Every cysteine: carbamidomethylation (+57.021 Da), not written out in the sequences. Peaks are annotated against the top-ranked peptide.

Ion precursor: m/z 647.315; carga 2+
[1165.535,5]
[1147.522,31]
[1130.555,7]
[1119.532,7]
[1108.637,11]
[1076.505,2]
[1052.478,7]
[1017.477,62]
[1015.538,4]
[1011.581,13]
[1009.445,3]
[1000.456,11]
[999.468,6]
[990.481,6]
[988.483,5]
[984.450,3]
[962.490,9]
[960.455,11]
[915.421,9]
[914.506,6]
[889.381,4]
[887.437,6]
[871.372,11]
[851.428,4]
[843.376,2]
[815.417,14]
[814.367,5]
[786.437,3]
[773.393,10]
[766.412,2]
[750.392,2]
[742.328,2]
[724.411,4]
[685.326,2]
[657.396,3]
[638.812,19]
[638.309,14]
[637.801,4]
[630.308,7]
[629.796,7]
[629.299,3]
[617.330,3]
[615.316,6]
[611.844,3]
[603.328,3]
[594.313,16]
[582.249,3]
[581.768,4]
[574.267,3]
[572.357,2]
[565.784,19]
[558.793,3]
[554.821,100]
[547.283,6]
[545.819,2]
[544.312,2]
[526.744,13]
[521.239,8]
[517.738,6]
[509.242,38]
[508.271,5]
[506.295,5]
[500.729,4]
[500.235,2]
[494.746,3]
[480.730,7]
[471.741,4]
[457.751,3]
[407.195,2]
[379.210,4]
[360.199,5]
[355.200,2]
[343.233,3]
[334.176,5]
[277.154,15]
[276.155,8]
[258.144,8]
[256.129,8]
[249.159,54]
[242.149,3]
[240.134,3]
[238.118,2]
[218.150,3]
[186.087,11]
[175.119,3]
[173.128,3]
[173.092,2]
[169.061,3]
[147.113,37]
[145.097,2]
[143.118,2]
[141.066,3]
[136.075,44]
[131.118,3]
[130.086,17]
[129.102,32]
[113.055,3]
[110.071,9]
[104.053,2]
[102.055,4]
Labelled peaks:
* 147.11 = y1
* 276.16 = y2
* 407.20 = y3
* 521.24 = y4
* 960.46 = y8
* 480.73 = y8++
* 1017.48 = y9
* 509.24 = y9++
* 1130.56 = y10
* 565.78 = y10++
* 277.15 = b2
* 334.18 = b3
* 773.39 = b7
* 887.44 = b8
* 1147.52 = b10
* 574.27 = b10++
* 129.10 = y1-H2O
* 130.09 = y1-NH3
* 258.14 = y2-H2O
* 999.47 = y9-H2O
* 500.24 = y9-H2O++
* 249.16 = a2
* 638.31 = precursor-H2O++
* 102.06 = immonium E
* 104.05 = immonium M
* 136.08 = immonium Y
* 638.81 = precursor-H2O++ 13C
Rank 1: YLGPARDNMEK (99%)
Modifications: none | Formula: C55H88N16O18S | Intensity explained: 51% | Bond coverage: 7 of 10 | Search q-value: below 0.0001
Looks chimeric with: ANPPKEIGGSPVK [z=2] - b2 186.09, y3 343.23, y6 544.31, y7 657.40, y8 786.44, y10 1011.58, y11 1108.64

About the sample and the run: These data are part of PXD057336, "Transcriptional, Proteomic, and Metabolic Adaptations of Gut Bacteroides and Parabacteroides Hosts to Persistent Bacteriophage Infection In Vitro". The digesting enzyme was trypsin. The instrument in this experiment was Orbitrap Exploris 480; ions were fragmented by HCD.